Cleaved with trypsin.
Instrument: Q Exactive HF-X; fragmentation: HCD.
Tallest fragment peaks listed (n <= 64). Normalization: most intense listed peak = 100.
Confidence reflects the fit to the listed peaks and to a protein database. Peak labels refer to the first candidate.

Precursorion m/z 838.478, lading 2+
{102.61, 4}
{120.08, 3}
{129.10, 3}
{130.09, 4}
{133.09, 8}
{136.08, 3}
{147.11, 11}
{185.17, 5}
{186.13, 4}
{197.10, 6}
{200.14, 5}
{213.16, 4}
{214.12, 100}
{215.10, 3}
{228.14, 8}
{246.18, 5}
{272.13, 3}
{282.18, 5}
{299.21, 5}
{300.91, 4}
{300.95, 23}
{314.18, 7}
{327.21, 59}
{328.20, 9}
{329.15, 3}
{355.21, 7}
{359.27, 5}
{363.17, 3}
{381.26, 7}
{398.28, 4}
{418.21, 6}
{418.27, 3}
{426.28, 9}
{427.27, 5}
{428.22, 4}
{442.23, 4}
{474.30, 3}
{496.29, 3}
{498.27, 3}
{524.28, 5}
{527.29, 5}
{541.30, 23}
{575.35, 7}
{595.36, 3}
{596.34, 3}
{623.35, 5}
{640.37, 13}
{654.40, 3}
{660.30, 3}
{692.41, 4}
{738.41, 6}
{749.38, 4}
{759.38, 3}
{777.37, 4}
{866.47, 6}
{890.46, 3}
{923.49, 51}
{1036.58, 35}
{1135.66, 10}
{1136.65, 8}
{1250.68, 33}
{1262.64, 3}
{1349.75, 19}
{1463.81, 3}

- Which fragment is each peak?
  y(1) +K 147.11
y(2) +V 246.18
y(3) +L 359.27
y(4) +D 474.30
y(5) +T 575.35
y(6) +Y 738.41
y(7) +Q 866.47
y(8) +G 923.49
y(9) +I 1036.58
y(10) +V 1135.66
y(11) +D 1250.68
y(12) +V 1349.75
b(2) +VN 214.12
b(3) +I 327.21
b(4) +V 426.28
b(5) +D 541.30
b(6) +V 640.37
y(1)-H2O 129.10
y(1)-NH3 130.09
b(2)-NH3 197.10
b(5)-NH3 524.28
b(6)-NH3 623.35
a(2) 186.13
a(3) 299.21
a(4) 398.28
IV-CO internal 185.17
NI-CO internal 200.14
IV internal 213.16
VD internal 215.10
NI internal 228.14
VDV internal 314.18
NIVD internal 442.23
immonium Y 136.08

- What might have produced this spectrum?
  VNIVDVIGQYTDLVK (firm, 99%)

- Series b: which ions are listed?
  b2, b3, b4, b5 and b6.

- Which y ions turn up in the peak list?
  y1, y2, y3, y4, y5, y6, y7, y8, y9, y10, y11 and y12.

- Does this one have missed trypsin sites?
  Missed sites: 0.